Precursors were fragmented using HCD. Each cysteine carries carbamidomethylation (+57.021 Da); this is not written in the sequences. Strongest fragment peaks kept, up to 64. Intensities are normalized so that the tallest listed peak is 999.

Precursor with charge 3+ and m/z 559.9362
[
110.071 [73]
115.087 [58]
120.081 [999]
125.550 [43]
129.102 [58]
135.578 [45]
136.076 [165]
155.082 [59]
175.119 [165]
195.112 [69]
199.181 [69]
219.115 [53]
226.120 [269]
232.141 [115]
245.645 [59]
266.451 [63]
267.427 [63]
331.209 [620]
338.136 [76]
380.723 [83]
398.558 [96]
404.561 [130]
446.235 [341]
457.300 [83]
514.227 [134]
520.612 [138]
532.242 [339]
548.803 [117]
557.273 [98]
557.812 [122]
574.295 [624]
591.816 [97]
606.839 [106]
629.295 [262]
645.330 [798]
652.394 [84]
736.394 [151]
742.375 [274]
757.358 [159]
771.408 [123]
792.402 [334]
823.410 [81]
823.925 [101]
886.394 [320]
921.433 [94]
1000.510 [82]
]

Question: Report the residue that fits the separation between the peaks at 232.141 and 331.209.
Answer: Taking the difference yields 99.068, in agreement with valine (V), residue mass 99.068.

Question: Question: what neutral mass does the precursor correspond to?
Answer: M = (m/z − 1.00728) × 3 = 1676.787 Da.

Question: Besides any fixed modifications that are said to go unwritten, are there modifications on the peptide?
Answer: The answer is no.

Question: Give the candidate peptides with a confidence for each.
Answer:
#1 PPYSSPQEFAQDVGR 0.99

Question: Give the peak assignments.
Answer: 120.081: imm F, 136.076: imm Y, 175.119: y1, 195.112: b2, 219.115: internal FA, 226.120: internal PQ, 232.141: y2, 331.209: y3, 338.136: internal YSS, 446.235: y4, 514.227: b5-18, 532.242: b5, 557.273: y5-17, 574.295: y5, 629.295: b6, 645.330: y6, 757.358: b7, 792.402: y7, 886.394: b8

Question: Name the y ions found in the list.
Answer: y1, y2, y3, y4, y5, y6 and y7.

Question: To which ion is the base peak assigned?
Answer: The peak at m/z 120.081 comes from imm F, that is, the immonium ion of phenylalanine.